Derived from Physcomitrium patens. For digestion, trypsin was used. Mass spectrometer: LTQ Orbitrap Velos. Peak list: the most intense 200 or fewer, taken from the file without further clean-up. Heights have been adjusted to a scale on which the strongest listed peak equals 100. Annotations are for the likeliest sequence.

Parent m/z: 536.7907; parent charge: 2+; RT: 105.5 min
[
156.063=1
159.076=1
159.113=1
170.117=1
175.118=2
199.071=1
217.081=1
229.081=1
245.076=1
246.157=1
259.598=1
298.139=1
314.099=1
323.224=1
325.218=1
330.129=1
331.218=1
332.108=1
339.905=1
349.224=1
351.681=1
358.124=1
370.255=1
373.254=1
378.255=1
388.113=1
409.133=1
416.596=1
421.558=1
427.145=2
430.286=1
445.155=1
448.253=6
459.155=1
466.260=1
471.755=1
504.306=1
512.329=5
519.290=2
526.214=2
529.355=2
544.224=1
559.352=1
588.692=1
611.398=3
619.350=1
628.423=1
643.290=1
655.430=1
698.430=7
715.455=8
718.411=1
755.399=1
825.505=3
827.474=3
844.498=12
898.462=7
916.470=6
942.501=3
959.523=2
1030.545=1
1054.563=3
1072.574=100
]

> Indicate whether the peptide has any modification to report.
Yes, the peptide is modified: acetylation on the N-terminus.

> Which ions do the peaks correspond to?
precursor 1072.574
y7 844.498
y6 715.455
y6-NH3 698.430
b8 898.462
y4-NH3 512.329
y8-NH3 942.501
y5-NH3 611.398
y7-NH3 827.474
b5-H2O 526.214
y4 529.355
b4-H2O 427.145
y8 959.523
y1 175.118
b4 445.155
b3 358.124
b2 229.081
y5 628.423
y3 430.286
b5 544.224
b6 643.290
int(DES-H2O) 314.099
y8-NH3++ 471.755
y2 331.218
int(DES) 332.108
a3 330.129
y6-H2O++ 349.224

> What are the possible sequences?
[+42.0106]-ADESVVVRR [0.99]

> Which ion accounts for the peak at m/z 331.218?
m/z 331.218 = y2; the last 2 residues (RR), charge 1+.

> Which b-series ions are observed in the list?
b2, b3, b4, b5, b6 and b8.

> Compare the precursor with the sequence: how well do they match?
Calculated m/z: 536.7909; error: -0.4 ppm.